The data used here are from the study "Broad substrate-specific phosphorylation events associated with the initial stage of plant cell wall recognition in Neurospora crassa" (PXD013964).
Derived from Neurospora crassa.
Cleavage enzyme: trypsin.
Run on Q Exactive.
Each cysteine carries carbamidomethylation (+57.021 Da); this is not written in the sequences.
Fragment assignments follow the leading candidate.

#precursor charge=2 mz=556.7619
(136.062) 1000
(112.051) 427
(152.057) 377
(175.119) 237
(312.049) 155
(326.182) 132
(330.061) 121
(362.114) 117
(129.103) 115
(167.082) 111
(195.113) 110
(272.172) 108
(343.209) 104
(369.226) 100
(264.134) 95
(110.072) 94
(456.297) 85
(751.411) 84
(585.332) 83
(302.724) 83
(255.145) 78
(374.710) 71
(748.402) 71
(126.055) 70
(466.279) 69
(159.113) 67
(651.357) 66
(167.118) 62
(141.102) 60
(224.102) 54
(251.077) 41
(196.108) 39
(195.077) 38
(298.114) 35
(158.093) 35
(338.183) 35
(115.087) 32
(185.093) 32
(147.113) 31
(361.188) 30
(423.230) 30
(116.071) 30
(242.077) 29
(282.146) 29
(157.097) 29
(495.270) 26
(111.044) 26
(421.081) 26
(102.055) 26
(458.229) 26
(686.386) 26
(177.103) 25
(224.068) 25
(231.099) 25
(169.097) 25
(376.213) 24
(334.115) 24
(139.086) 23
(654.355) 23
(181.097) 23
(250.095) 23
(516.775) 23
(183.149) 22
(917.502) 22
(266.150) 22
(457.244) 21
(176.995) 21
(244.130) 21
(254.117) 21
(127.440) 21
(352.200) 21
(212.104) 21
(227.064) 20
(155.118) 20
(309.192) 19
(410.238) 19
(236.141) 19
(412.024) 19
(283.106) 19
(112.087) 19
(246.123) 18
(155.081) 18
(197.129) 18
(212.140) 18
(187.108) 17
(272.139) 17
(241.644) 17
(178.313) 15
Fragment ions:
y1: 175.119
y2: 272.172
y3: 369.226
y6: 654.355
y7: 751.411
y7 2+: 376.213
b2: 195.113
b3: 362.114
y1-NH3: 158.093
y2-NH3: 255.145
y3-NH3: 352.200
b2-H2O: 177.103
b3-H3PO4: 264.134
b4-H3PO4: 361.188
a2: 167.118
a3: 334.115
internal PPS: 282.146
imm. R-NH3: 112.087
Sequence: PPS(ph)PPSTPPR [99%]
PTMs: phosphorylation on S3
Chemical formula: C46H74N13O17P
Matched intensity: 21%
Cleavages seen: 6 of 9
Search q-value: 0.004
Organism: Neurospora crassa
Precursor neutral mass: 1111.509 Da
Peptide ends: one end was not made by the enzyme